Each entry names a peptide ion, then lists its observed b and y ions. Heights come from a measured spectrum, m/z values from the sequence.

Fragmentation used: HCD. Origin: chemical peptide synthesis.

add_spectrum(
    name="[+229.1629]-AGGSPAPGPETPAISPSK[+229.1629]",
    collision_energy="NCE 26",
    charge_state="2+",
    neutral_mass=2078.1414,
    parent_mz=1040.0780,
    peaks={
    1577.8737: (9, "y(14)"),
    1519.7954: (10, "b(15)"),
    1480.8209: (3, "y(13)"),
    1432.7633: (16, "b(14)"),
    1409.7838: (33, "y(12)"),
    1319.6793: (4, "b(13)"),
    1312.7310: (4, "y(11)"),
    1255.7096: (7, "y(10)"),
    1151.5895: (23, "b(11)"),
    1050.5417: (19, "b(10)"),
    1029.6141: (17, "y(8)"),
    928.5665: (41, "y(7)"),
    889.9779: (8, "y(17)²⁺"),
    861.4672: (2, "y(16)²⁺"),
    832.9565: (5, "y(15)²⁺"),
    824.4464: (15, "b(8)"),
    789.4404: (23, "y(14)²⁺"),
    767.4249: (2, "b(7)"),
    760.4766: (9, "y(5)"),
    705.3955: (30, "y(12)²⁺"),
    670.3721: (100, "b(6)"),
    647.3926: (67, "y(4)"),
    560.3605: (60, "y(3)"),
    502.2823: (51, "b(4)"),
    463.3078: (2, "y(2)"),
    415.2502: (6, "b(3)"),
    376.2757: (12, "y(1)"),
    358.2288: (4, "b(2)"),
    301.2073: (9, "b(1)")
}
)

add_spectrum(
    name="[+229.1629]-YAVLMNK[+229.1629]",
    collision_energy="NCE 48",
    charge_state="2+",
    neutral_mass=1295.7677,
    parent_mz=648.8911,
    peaks={
    904.5488: (4, "y(6)"),
    833.5116: (3, "y(5)"),
    807.4636: (4, "b(5)"),
    734.4432: (9, "y(4)"),
    676.4232: (19, "b(4)"),
    621.3591: (14, "y(3)"),
    563.3391: (60, "b(3)"),
    490.3187: (20, "y(2)"),
    464.2707: (100, "b(2)"),
    393.2336: (79, "b(1)"),
    376.2757: (26, "y(1)")
}
)

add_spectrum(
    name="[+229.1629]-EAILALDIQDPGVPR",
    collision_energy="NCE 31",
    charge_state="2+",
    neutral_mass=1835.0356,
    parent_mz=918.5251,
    peaks={
    1477.8373: (2, "y(14)"),
    1406.8002: (2, "y(13)"),
    1311.7357: (44, "b(10)"),
    1293.7162: (8, "y(12)"),
    1196.7089: (2, "b(9)"),
    1180.6321: (7, "y(11)"),
    1109.5950: (2, "y(10)"),
    1068.6503: (4, "b(8)"),
    996.5109: (3, "y(9)"),
    955.5662: (17, "b(7)"),
    881.4839: (9, "y(8)"),
    840.5392: (5, "b(6)"),
    727.4551: (8, "b(5)"),
    656.4180: (10, "b(4)"),
    543.3340: (14, "b(3)"),
    525.3143: (100, "y(5)"),
    430.2499: (7, "b(2)"),
    359.2128: (6, "b(1)"),
    272.1717: (2, "y(2)"),
    175.1190: (6, "y(1)")
}
)

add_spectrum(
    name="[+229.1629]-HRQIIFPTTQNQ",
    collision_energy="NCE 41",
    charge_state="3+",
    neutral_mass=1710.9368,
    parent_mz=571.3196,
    peaks={
    1024.6254: (15, "b(6)"),
    877.5569: (15, "b(5)"),
    764.4729: (9, "b(4)"),
    726.4197: (4, "b(10)²⁺"),
    662.3904: (6, "b(9)²⁺"),
    651.3888: (2, "b(3)"),
    611.8665: (20, "b(8)²⁺"),
    561.3427: (18, "b(7)²⁺"),
    523.3303: (3, "b(2)"),
    512.8163: (100, "b(6)²⁺"),
    439.2821: (66, "b(5)²⁺"),
    382.7401: (35, "b(4)²⁺"),
    367.2291: (3, "b(1)"),
    326.1980: (11, "b(3)²⁺"),
    262.1688: (5, "b(2)²⁺"),
    261.1194: (13, "y(2)"),
    147.0764: (25, "y(1)")
}
)

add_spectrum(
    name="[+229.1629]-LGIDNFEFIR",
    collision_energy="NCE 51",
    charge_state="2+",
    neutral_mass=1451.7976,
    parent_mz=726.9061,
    peaks={
    1018.5406: (3, "b(7)"),
    940.4523: (1, "y(7)"),
    889.4981: (6, "b(6)"),
    825.4254: (12, "y(6)"),
    742.4297: (64, "b(5)"),
    711.3824: (3, "y(5)"),
    628.3867: (93, "b(4)"),
    564.3140: (4, "y(4)"),
    513.3598: (29, "b(3)"),
    435.2714: (22, "y(3)"),
    400.2757: (66, "b(2)"),
    343.2543: (43, "b(1)"),
    288.2030: (13, "y(2)"),
    175.1190: (100, "y(1)")
}
)